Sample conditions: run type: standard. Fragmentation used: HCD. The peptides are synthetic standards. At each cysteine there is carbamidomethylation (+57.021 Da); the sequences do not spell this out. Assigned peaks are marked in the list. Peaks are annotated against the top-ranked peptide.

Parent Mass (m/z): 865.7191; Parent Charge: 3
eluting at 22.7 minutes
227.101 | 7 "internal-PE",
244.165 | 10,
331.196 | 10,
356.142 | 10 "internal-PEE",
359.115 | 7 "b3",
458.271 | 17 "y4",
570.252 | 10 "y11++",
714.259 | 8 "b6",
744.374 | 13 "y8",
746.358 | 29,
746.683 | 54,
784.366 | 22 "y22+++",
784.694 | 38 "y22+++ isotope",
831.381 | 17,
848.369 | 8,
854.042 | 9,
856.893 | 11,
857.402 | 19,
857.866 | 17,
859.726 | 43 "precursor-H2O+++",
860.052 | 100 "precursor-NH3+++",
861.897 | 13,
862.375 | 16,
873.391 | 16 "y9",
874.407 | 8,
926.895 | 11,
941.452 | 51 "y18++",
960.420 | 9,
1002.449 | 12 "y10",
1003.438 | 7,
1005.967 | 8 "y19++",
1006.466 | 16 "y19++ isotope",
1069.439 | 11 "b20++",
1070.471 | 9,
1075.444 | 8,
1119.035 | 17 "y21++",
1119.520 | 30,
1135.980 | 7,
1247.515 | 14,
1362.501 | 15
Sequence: EDNPEEPSKEITSHEEGGGDVSPR
How sure: highly likely, 90%
Modified residues: none; Formula: C105H163N31O46; Bonds covered: 9 of 23; Precursor neutral mass: 2594.135 Da; Order not fixed by the main ion series: E1-D2, P4-E5, P7-S13, G17-D20, V21-R24